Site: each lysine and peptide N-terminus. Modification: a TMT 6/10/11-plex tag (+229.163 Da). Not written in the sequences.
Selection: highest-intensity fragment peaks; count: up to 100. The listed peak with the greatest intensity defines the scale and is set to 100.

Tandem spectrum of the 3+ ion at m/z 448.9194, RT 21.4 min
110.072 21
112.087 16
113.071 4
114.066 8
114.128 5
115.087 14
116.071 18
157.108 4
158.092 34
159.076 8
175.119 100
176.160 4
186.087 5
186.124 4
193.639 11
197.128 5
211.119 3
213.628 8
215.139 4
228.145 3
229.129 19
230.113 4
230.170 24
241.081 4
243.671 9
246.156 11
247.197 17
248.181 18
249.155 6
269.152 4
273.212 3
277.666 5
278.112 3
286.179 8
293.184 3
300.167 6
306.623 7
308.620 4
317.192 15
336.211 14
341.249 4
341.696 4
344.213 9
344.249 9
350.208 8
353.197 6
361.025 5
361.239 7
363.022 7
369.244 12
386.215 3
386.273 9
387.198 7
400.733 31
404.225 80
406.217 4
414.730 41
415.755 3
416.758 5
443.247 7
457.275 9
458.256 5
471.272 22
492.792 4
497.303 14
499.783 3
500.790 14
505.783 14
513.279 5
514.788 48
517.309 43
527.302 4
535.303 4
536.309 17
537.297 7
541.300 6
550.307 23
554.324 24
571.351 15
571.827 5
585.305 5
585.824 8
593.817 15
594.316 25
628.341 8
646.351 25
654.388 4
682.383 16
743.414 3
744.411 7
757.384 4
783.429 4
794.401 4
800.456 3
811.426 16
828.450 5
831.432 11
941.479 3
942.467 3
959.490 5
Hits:
- RQGQELSAAR, near certain
Formula: C52[13C]4H98N19[15N]O18
Error: -8.1 ppm
Intensity explained: 64%
Bond coverage: 9 of 9
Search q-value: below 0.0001
Residues whose order the peaks leave open: none
Fragment matches:
m/z 175.119: y1
m/z 246.156: y2
m/z 317.192: y3
m/z 404.225: y4
m/z 517.309: y5
m/z 646.351: y6
m/z 831.432: y8
m/z 959.490: y9
m/z 386.273: b1
m/z 193.639: b1 2+
m/z 571.351: b3
m/z 286.179: b3 2+
m/z 350.208: b4 2+
m/z 828.450: b5
m/z 414.730: b5 2+
m/z 471.272: b6 2+
m/z 514.788: b7 2+
m/z 550.307: b8 2+
m/z 585.824: b9 2+
m/z 157.108: y1-H2O
m/z 158.092: y1-NH3
m/z 228.145: y2-H2O
m/z 229.129: y2-NH3
m/z 300.167: y3-NH3
m/z 386.215: y4-H2O
m/z 387.198: y4-NH3
m/z 628.341: y6-H2O
m/z 757.384: y7-NH3
m/z 941.479: y9-H2O
m/z 942.467: y9-NH3
m/z 497.303: b2-NH3
m/z 249.155: b2-NH3 2+
m/z 554.324: b3-NH3
m/z 277.666: b3-NH3 2+
m/z 682.383: b4-NH3
m/z 341.696: b4-NH3 2+
m/z 811.426: b5-NH3
m/z 406.217: b5-NH3 2+
m/z 505.783: b7-H2O 2+
m/z 541.300: b8-H2O 2+
m/z 800.456: a5
m/z 443.247: prec-NH3 3+
m/z 159.076: int SA
m/z 186.087: int QG
m/z 230.113: int SAA
m/z 112.087: imm R-NH3
m/z 230.170: intact tag

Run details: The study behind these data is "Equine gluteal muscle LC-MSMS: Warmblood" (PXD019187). Organism of origin: Equus caballus. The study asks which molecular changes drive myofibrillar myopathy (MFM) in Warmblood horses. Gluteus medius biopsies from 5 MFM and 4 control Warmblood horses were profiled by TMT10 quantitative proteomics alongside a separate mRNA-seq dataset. The peptides come from proteins digested with trypsin. The data come from Q Exactive HF.